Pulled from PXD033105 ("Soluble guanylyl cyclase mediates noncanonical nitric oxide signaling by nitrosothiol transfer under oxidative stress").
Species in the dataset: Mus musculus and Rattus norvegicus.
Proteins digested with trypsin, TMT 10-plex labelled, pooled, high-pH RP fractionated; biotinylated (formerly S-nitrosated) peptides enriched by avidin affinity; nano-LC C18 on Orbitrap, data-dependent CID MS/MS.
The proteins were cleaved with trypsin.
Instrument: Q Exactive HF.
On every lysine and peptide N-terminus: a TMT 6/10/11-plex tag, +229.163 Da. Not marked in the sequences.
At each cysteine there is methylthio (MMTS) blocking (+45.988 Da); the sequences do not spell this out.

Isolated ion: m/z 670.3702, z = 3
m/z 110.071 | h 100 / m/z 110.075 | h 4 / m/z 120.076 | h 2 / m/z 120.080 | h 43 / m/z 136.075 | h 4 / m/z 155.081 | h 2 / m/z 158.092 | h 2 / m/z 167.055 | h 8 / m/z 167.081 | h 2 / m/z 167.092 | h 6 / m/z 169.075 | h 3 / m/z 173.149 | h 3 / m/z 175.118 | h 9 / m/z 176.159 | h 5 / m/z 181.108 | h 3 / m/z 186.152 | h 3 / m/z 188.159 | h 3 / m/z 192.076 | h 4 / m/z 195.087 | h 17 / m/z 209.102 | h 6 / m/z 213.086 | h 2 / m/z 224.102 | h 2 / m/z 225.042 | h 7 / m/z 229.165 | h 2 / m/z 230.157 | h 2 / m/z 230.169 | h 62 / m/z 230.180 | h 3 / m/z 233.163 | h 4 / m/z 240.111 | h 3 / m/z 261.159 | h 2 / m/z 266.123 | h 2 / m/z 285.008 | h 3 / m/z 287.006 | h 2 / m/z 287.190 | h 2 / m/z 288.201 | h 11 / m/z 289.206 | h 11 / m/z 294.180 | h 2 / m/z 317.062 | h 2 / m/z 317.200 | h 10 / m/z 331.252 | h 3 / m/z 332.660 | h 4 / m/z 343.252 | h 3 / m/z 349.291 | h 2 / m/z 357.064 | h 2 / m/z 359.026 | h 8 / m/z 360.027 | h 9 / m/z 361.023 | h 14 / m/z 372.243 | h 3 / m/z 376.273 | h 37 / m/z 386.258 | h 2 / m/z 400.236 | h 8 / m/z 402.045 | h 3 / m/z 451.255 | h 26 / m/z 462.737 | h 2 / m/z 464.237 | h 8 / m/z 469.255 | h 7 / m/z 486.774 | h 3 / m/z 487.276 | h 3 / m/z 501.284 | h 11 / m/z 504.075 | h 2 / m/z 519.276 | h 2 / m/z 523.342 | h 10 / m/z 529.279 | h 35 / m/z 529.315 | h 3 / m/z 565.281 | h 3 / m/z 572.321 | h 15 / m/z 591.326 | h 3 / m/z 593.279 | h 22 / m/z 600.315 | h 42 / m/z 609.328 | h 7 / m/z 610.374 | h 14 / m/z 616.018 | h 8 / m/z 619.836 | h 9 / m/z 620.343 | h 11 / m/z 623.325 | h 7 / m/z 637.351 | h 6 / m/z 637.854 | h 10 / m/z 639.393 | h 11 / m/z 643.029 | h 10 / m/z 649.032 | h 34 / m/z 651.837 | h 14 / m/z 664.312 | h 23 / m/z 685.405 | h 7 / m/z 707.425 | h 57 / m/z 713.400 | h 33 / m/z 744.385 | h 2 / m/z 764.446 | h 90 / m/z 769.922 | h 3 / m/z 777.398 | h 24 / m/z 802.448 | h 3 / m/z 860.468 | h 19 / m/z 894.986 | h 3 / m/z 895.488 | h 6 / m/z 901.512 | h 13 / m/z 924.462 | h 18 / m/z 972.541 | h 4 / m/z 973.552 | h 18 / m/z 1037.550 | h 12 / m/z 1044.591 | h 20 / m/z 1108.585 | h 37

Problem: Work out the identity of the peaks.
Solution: {"imm(H)": 110.071, "y5": 764.446, "cleaved tag": 230.169, "y4": 707.425, "imm(F)": 120.080, "b4-CH4SO": 600.315, "y1": 376.273, "b8": 1108.585, "b3-CH4SO": 529.279, "prec-CH4SO^3+": 649.032, "b5-CH4SO": 713.400, "y6^2+": 451.255, "b5": 777.398, "b4": 664.312, "b3": 593.279, "b8-CH4SO": 1044.591, "b6-CH4SO": 860.468, "b6": 924.462, "b7-CH4SO": 973.552, "HG internal": 195.087, "b10^2+": 651.837, "y3": 610.374, "y6": 901.512, "b7": 1037.550, "a1": 289.206, "b1": 317.200, "y2": 523.342, "b2-CH4SO": 400.236, "b2": 464.237, "b9^2+": 623.325, "FLAH internal": 469.255, "HG-CO internal": 167.092, "AH internal": 209.102, "y7": 972.541, "IF-CO internal": 233.163, "y7^2+ iso1": 487.276, "a3": 565.281, "y7^2+": 486.774, "AH-CO internal": 181.108, "AHG internal": 266.123, "IF internal": 261.159, "GP internal": 155.081}

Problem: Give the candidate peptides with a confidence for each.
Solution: SM[Oxidation]EAIFLAHGPSFK (90%)